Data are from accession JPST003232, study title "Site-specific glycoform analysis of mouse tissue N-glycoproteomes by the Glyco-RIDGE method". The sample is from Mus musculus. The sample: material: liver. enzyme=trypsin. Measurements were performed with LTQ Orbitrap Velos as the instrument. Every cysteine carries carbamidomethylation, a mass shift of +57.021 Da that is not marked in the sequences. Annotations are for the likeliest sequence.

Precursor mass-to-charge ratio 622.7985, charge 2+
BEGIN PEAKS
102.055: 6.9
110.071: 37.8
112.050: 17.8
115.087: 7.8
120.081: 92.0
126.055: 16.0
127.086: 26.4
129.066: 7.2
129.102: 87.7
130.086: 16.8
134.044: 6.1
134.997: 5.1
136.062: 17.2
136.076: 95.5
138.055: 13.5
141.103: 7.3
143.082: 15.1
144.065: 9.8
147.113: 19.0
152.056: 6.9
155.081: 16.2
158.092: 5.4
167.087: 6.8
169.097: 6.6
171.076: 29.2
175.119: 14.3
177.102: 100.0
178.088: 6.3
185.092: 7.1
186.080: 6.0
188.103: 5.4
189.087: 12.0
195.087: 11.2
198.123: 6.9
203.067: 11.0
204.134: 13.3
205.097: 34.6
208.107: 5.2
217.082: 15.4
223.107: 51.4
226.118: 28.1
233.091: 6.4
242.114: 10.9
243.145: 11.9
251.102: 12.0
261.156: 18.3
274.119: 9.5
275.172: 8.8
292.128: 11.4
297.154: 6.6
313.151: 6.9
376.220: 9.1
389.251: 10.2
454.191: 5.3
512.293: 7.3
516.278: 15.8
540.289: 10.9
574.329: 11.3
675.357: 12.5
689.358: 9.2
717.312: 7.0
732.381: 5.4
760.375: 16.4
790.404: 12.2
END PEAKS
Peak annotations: 120.081 immonium F | 129.102 y1-H2O | 130.086 y1-NH3 | 136.076 immonium Y | 147.113 y1 | 177.102 a2 | 205.097 b2 | 243.145 y2-H2O | 261.156 y2 | 274.119 b3-H2O | 292.128 b3 | 389.251 y3 | 574.329 y5 | 689.358 y6 | 790.404 y7
Candidate: GFSYTDANKNK, firm, 99%
Mass error: -0.7 ppm
Explained intensity: 47%
Backbone bonds with an ion: 8 of 10